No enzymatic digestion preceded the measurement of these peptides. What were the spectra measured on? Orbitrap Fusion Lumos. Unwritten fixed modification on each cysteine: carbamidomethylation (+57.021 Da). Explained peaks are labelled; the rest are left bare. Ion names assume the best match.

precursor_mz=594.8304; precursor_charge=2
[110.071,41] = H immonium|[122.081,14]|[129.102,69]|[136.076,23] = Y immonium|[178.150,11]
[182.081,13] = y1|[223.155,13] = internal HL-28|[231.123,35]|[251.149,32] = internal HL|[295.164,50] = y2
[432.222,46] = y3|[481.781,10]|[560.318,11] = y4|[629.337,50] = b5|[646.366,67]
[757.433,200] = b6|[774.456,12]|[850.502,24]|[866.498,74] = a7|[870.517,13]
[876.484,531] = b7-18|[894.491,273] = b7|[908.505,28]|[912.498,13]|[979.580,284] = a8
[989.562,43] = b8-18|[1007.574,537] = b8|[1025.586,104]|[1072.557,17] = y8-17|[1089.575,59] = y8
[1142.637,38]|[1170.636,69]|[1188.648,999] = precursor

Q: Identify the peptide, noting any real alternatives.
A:
* VPRFEKHLY: very strong, 99%